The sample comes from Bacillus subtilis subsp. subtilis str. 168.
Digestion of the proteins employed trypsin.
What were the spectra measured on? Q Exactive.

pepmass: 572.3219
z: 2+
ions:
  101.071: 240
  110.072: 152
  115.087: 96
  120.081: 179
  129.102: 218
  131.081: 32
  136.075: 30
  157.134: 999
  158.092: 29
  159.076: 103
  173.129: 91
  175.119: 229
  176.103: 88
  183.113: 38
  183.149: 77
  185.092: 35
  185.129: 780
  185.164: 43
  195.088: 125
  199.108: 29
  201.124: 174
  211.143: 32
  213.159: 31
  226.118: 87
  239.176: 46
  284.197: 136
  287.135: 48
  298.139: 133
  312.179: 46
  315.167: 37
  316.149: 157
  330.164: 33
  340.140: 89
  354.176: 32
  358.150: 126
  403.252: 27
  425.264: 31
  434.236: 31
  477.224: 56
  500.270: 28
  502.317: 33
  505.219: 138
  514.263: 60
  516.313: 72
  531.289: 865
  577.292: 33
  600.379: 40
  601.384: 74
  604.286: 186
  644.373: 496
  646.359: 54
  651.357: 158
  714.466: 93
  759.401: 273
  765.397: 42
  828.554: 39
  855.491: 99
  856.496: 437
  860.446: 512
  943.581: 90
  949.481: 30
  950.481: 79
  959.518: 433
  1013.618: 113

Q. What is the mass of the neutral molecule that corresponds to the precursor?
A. In daltons, 1142.629, from (m/z − 1.00728) × 2.

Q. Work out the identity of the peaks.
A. 131.081 = internal-GT-CO; 157.134 = a2; 158.092 = y1-NH3; 159.076 = internal-GT; 173.129 = internal-VT-CO; 175.119 = y1; 183.113 = internal-VT-H2O; 183.149 = internal-IP-CO; 185.129 = b2; 185.164 = internal-IV-CO; 201.124 = internal-VT; 211.143 = internal-IP; 213.159 = internal-IV; 284.197 = b3; 298.139 = internal-VTD-H2O; 316.149 = internal-VTD; 330.164 = internal-TDI; 434.236 = y4; 500.270 = b5; 514.263 = y5-NH3; 531.289 = y5; 644.373 = y6; 759.401 = y7; 860.446 = y8; 959.518 = y9

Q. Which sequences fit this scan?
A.
* AIVTDIPGTTR: 99%

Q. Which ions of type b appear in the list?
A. b2, b3 and b5.

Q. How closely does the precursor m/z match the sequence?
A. Theoretical m/z 572.3220; mass error -0.3 ppm.

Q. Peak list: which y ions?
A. y1, y4, y5, y6, y7, y8 and y9.

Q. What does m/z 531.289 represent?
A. m/z 531.289 is due to y5, that is, the last 5 residues (PGTTR), charge 1+.